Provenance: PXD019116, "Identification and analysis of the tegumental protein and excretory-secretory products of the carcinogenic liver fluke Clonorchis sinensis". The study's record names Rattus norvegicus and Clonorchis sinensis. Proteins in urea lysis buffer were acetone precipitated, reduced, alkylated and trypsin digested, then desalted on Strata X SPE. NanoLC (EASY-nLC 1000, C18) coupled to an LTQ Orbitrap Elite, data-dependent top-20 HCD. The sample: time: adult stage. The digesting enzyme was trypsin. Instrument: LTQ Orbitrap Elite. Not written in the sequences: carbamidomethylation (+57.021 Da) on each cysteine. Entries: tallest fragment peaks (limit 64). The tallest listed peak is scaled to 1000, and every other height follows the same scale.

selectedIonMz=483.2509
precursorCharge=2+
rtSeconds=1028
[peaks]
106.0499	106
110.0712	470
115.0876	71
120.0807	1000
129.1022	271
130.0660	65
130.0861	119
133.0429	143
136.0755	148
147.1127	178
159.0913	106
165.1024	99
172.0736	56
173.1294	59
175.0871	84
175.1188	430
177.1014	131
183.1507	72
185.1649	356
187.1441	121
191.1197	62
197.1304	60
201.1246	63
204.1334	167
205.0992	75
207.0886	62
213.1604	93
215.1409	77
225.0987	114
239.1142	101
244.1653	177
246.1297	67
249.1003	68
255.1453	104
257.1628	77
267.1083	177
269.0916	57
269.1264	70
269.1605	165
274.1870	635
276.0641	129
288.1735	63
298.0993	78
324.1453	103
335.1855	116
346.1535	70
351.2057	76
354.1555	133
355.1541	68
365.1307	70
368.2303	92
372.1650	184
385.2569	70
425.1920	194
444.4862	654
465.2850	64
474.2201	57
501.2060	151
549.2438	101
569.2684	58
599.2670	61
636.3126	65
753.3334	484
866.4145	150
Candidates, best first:
1. VLGFCDVR [99%]
Molecular formula: C42H68N12O12S; Error: +7.5 ppm; Matched intensity: 35%; Backbone bonds with an ion: 5 of 7; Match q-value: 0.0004; Neutral mass: 964.487 Da; Order taken from the database: G3-F4, C5-D6
Peaks accounted for: {"immonium F": 120.08, "immonium C(cam)": 133.04, "y1": 175.12, "a2": 185.16, "b2": 213.16, "y2-NH3": 257.16, "y2": 274.19, "y4": 549.24, "y6": 753.33, "y7": 866.41}